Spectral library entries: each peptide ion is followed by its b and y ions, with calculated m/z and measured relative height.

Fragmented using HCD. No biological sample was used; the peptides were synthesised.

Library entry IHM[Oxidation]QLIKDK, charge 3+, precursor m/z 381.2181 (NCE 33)
147.113:62 [y1];
251.150:52 [b2];
252.163:4 [y4 2+];
262.140:100 [y2];
263.626:4 [b4 2+];
320.168:3 [b5 2+];
372.734:2 [y6 2+];
390.235:67 [y3];
398.186:20 [b3];
503.319:49 [y4];
514.781:13 [y8 2+];
526.244:47 [b4];
616.403:16 [y5];
639.328:15 [b5];
744.461:5 [y6];
891.497:2 [y7]

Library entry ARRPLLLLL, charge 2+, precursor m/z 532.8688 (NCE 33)
132.102:19 [y1];
228.146:5 [b2];
245.186:49 [y2];
297.695:8 [b5 2+];
354.237:32 [b6 2+];
384.247:22 [b3];
410.779:100 [b7 2+];
467.321:95 [b8 2+];
497.350:5 [y8 2+];
594.383:3 [b5];
681.491:8 [y6];
707.468:5 [b6];
820.552:14 [b7];
837.592:11 [y7];
933.636:3 [b8]

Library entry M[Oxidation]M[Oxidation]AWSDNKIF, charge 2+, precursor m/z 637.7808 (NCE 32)
166.086:25 [y1];
279.170:23 [y2];
295.078:100 [b2];
366.115:72 [b3];
407.265:12 [y3];
498.699:4 [b8 2+];
521.308:5 [y4];
552.195:38 [b4];
555.241:9 [b9 2+];
636.335:6 [y5];
639.227:15 [b5];
723.367:18 [y6];
754.253:25 [b6];
868.296:15 [b7];
909.446:21 [y7];
980.484:20 [y8];
996.391:10 [b8]

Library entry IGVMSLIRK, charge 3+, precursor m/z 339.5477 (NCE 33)
147.113:5 [y1];
171.113:5 [b2];
265.195:2 [y4 2+];
270.181:4 [b3];
303.214:10 [y2];
308.711:5 [y5 2+];
374.231:7 [y6 2+];
416.298:25 [y3];
452.276:1 [y8 2+];
529.382:24 [y4];
601.338:6 [b6];
616.414:100 [y5];
747.455:76 [y6]